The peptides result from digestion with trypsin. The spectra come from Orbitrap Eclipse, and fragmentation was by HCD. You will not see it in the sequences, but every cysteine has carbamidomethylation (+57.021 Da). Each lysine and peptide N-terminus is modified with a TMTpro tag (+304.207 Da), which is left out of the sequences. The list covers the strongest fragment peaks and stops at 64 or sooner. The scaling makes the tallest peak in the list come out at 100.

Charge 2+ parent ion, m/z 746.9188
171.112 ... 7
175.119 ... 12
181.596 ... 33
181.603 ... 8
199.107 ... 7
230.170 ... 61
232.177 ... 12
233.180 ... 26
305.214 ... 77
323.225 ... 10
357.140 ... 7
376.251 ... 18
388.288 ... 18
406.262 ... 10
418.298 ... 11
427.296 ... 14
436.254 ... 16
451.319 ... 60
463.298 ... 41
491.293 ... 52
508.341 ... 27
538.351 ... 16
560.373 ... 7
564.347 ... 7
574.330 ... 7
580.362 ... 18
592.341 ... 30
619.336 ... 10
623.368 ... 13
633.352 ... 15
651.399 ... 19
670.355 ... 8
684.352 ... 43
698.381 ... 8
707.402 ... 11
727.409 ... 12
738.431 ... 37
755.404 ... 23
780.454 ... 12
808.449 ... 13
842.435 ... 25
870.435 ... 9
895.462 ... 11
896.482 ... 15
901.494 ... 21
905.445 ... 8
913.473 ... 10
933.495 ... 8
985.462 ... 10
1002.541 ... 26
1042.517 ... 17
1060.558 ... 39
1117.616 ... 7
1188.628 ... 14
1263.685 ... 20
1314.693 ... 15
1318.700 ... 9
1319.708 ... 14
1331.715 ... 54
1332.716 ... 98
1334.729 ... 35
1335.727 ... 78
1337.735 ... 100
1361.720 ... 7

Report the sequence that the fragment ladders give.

Since the precursor at m/z 746.9188 has charge 2+, its neutral mass is 1491.823 Da.

From the C-terminus, the y series, with water plus one proton (19.018) as its origin:
y1 451.319: +432.301 = K(+304.21)
y2 580.362: +129.043 = E
y3 651.399: +71.037 = A
y4 738.431: +87.032 = S
y5 901.494: +163.063 = Y
y6 1002.541: +101.047 = T
MH+ - last y ion: 490.29 = W with the terminal +304.21

The b ions, taken from the N-terminus, build up from a proton (1.007):
b1 491.293: +490.286 = W with the terminal +304.21
b2 592.341: +101.048 = T
b3 755.404: +163.063 = Y
b4 842.435: +87.031 = S
b5 913.473: +71.038 = A
b6 1042.517: +129.044 = E
Interval from the last b ion to the full peptide (MH+ less H2O): 432.30 = K(+304.21)

Matched peptide: WTYSAEK. Calculated mass: 1491.822 Da.

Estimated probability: 99%
Assignments:
305.214  whole tag
451.319  y1
491.293  b1
463.298  a1
738.431  y4
592.341  b2
1002.541  y6
842.435  b4
755.404  b3
901.494  y5
651.399  y3
580.362  y2
1042.517  b6
727.409  a3
895.462  b5-H2O
913.473  b5
574.330  b2-H2O
564.347  a2